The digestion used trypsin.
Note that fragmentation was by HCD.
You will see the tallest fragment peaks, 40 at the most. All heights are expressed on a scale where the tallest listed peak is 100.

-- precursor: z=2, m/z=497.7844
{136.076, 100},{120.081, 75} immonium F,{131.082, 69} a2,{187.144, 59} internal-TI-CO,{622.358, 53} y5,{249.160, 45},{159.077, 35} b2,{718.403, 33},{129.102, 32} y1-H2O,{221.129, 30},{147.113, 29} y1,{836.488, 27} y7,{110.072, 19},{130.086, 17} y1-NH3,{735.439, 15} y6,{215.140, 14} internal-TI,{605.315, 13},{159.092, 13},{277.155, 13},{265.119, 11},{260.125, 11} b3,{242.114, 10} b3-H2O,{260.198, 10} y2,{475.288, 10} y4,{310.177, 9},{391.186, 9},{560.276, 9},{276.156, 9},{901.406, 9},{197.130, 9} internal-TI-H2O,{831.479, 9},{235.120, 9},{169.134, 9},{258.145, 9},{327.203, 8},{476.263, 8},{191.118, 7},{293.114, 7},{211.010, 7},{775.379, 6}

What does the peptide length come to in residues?
Peptide length = 9 residues.

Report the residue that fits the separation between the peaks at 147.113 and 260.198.
The spacing of 113.085 matches leucine or isoleucine (L/I), whose residue mass is 113.084.

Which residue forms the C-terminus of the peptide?
Lysine, symbol K.

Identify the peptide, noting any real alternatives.
SATIFNTLK, probability 99%

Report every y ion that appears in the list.
y1, y2, y4, y5, y6 and y7.

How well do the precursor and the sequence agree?
Using the theoretical m/z of 497.7820, one obtains an error of +4.8 ppm.

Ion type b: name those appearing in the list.
b2 and b3.